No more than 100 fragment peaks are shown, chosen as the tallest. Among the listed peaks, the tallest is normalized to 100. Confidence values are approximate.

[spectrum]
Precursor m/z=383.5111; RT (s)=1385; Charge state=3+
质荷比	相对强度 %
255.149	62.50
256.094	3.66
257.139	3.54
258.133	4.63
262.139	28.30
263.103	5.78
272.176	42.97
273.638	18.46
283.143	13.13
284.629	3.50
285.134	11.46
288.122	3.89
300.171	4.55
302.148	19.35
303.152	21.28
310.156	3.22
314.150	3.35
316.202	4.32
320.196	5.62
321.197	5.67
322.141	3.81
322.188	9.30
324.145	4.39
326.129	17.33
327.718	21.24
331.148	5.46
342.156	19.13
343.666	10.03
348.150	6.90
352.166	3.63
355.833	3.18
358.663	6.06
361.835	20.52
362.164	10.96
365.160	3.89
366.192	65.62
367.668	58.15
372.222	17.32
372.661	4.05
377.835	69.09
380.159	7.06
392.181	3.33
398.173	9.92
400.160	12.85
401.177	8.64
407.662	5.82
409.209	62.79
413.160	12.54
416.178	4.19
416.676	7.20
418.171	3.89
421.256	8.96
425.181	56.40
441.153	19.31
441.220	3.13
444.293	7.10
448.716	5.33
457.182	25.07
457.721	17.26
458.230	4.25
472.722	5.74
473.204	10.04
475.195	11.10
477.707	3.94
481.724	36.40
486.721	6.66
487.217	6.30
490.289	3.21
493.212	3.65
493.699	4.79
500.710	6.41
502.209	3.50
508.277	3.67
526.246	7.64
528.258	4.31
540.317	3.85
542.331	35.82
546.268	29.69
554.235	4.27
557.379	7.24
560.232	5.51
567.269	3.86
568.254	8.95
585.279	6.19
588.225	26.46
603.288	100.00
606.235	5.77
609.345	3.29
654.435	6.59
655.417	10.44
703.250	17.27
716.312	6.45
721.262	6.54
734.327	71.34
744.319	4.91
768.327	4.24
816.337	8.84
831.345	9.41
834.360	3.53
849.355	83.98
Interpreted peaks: 262.139 (y2) | 409.209 (y3) | 546.268 (y4) | 273.638 (y4^2+) | 603.288 (y5) | 302.148 (y5^2+) | 734.327 (y6) | 367.668 (y6^2+) | 849.355 (y7) | 425.181 (y7^2+) | 481.724 (y8^2+) | 300.171 (b2) | 392.181 (y3-NH3) | 528.258 (y4-H2O) | 585.279 (y5-H2O) | 716.312 (y6-H2O) | 358.663 (y6-H2O^2+) | 831.345 (y7-H2O) | 416.178 (y7-H2O^2+) | 472.722 (y8-H2O^2+) | 272.176 (a2) | 377.835 (precursor-NH3^3+) | 257.139 (int(HF-CO)) | 263.103 (int(FD)) | 285.134 (int(HF)) | 326.129 (int(MGH)) | 342.156 (int(GHF)) | 400.160 (int(HFD)) | 441.153 (int(DMGH)) | 457.182 (int(GHFD))
Top hit: WLDMGHFDK
ID confidence: 99%
Mods: none | Calculated mass: 1147.5121 Da | Explained intensity: 56% | Observed mass: 1147.511 Da | Residues whose order the peaks leave open: D8-K9

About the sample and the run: Taxonomy: Myxococcus xanthus DK 1622. Experimental condition: strain: DK1622 background; material: cells. The digesting enzyme was trypsin. Mass spectrometer Orbitrap Exploris 480, fragmentation HCD.